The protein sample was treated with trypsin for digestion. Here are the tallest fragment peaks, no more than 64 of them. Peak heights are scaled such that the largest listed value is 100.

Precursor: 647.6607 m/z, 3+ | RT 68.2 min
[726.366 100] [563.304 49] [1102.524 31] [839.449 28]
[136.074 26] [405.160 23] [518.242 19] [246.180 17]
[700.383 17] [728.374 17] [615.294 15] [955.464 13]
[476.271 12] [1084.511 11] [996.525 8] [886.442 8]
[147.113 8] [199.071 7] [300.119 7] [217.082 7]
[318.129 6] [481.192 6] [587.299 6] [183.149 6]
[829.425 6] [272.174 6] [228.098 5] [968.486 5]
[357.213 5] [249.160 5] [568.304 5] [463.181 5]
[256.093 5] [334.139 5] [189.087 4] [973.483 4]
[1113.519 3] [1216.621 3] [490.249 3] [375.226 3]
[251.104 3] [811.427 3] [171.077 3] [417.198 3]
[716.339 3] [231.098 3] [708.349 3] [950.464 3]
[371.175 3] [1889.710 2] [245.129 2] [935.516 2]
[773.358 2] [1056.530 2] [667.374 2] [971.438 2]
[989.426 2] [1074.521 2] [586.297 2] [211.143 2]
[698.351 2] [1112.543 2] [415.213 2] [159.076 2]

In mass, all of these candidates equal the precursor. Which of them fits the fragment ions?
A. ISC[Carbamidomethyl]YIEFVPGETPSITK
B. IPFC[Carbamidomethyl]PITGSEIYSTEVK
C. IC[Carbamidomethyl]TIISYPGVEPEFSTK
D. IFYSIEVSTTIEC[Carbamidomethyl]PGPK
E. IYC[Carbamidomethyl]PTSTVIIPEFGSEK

The answer is B. Counting the matched b and y ions gives 1 for A, 17 for B, 2 for C, 1 for D and 1 for E.

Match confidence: 0.95
Fragment matches: 136.074 is Y immonium | 147.113 is y1 | 159.076 is int. TG | 171.077 is int. ST-H2O | 183.149 is a2 | 189.087 is int. ST | 199.071 is int. SE-H2O | 211.143 is b2 | 217.082 is int. SE | 231.098 is int. TE | 245.129 is int. PF | 246.180 is y2 | 251.104 is int. YS | 300.119 is int. STE-H2O | 318.129 is int. STE | 357.213 is y3-H2O | 371.175 is int. C[Carbamidomethyl]PI | 375.226 is y3 | 405.160 is int. PFC[Carbamidomethyl] | 417.198 is int. STEV | 476.271 is y4 | 481.192 is int. YSTE | 490.249 is a4 | 518.242 is b4 | 563.304 is y5 | 587.299 is a5 | 615.294 is b5 | 700.383 is a6 | 708.349 is y6-H2O | 716.339 is int. PFC[Carbamidomethyl]PIT | 726.366 is y6 | 728.374 is b6 | 811.427 is b7-H2O | 829.425 is b7 | 839.449 is y7 | 886.442 is b8 | 955.464 is b9-H2O | 968.486 is y8 | 973.483 is b9 | 1074.521 is a10 | 1084.511 is b10-H2O | 1102.524 is b10 | 1112.543 is y10